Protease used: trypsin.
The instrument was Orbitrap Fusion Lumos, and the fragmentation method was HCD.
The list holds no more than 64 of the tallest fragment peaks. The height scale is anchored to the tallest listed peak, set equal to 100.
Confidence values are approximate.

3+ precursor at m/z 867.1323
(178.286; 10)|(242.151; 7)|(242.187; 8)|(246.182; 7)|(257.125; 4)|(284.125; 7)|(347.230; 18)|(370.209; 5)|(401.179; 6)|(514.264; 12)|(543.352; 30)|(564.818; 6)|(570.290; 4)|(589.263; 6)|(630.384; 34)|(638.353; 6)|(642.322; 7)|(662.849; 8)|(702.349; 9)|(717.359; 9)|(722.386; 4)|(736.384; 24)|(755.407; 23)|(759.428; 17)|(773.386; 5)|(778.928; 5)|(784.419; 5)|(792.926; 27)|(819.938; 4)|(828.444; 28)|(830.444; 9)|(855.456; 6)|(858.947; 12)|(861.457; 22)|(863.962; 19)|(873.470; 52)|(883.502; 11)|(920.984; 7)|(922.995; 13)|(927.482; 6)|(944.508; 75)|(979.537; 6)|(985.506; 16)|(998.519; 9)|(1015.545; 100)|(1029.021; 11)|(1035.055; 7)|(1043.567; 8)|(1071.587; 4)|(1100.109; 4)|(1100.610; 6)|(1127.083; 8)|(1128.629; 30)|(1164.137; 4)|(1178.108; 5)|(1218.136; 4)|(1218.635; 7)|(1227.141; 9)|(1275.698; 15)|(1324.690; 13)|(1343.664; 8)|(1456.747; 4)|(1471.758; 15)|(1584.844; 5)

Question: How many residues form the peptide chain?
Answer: Length: 25 residues.

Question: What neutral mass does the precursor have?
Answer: M = (m/z − 1.00728) × 3 = 2598.375 Da.

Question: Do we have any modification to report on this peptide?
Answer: None.

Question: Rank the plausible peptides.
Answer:
- GSQQLQLKPGESAFIAANESPVTVK	0.99

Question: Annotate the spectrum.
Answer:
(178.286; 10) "?"|(242.151; 7) "int(QL)"|(242.187; 8) "int(LK)"|(246.182; 7) "y2"|(257.125; 4) "int(QQ)"|(284.125; 7) "int(PGE)"|(347.230; 18) "y3"|(370.209; 5) "int(QQL)"|(401.179; 6) "b4"|(514.264; 12) "b5"|(543.352; 30) "y5"|(564.818; 6) "y11++"|(570.290; 4) "?"|(589.263; 6) "int(PGESAF)"|(630.384; 34) "y6"|(638.353; 6) "y12++"|(642.322; 7) "b6"|(662.849; 8) "b13++"|(702.349; 9) "?"|(717.359; 9) "?"|(722.386; 4) "?"|(736.384; 24) "b14++"|(755.407; 23) "b7"|(759.428; 17) "y7"|(773.386; 5) "?"|(778.928; 5) "?"|(784.419; 5) "b15-NH3++"|(792.926; 27) "b15++"|(819.938; 4) "b16-NH3++"|(828.444; 28) "b16++"|(830.444; 9) "?"|(855.456; 6) "y8-H2O"|(858.947; 12) "y17++"|(861.457; 22) "parent-NH3+++"|(863.962; 19) "b17++"|(873.470; 52) "y8"|(883.502; 11) "b8"|(920.984; 7) "b18++"|(922.995; 13) "y18++"|(927.482; 6) "y9-NH3"|(944.508; 75) "y9"|(979.537; 6) "y19++"|(985.506; 16) "b19++"|(998.519; 9) "y10-NH3"|(1015.545; 100) "y10"|(1029.021; 11) "b20++"|(1035.055; 7) "y20-NH3++"|(1043.567; 8) "y20++"|(1071.587; 4) "?"|(1100.109; 4) "y21++"|(1100.610; 6) "y21++ 13C"|(1127.083; 8) "b22++"|(1128.629; 30) "y11"|(1164.137; 4) "y22++"|(1178.108; 5) "?"|(1218.136; 4) "b24-H2O++"|(1218.635; 7) "b24-NH3++"|(1227.141; 9) "b24++"|(1275.698; 15) "y12"|(1324.690; 13) "b13"|(1343.664; 8) "?"|(1456.747; 4) "?"|(1471.758; 15) "b14"|(1584.844; 5) "b15"